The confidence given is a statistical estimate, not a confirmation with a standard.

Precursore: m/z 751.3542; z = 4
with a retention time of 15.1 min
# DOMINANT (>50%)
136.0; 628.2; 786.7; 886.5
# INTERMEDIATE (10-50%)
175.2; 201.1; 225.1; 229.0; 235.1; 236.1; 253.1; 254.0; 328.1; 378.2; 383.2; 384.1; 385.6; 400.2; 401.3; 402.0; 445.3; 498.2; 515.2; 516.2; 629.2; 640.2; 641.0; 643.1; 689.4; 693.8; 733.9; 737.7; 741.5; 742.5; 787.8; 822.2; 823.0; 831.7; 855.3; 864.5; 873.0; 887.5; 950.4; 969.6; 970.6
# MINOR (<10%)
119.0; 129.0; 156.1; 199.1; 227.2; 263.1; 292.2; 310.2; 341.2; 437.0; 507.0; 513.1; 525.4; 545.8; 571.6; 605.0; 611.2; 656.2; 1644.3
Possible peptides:
- DHFC[Carbamidomethyl]ELDDERSPAAQYVDLLLNPER (high)
Mods: carbamidomethylation on C4
Calculated monoisotopic mass: 3001.3876 Da
Precursor mass error: +0.0 ppm
Bonds covered: 12 of 24
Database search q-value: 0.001
Measured neutral mass: 3001.388 Da
Residues the ladder does not order: D1-H2, C4-E5, L6-A13, Y16-V17, D18-L19, P23-E24
Ions assigned:
175.2  y1+
401.3  y3+
515.2  y4+
628.2  y5+
741.5  y6+
969.6  y8+
253.1  b2+
400.2  b3+
689.4  b5+
786.7  b13++
822.2  b14++
886.5  b15++
498.2  y4-NH3+
611.2  y5-NH3+
235.1  b2-H2O+
225.1  a2+
201.1  y3++ or b3++
383.2  y3-H2O+ or b3-NH3+
136.0  Imm-Y
516.2  y4+ M+1
629.2  y5+ M+1
742.5  y6+ M+1

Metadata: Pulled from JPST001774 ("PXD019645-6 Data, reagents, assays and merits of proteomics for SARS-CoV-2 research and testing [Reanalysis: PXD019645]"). Proteins were proteolysed with trypsin. Data were collected on Orbitrap Fusion Lumos. Fragments were measured at unit resolution, so match them within 0.5 m/z.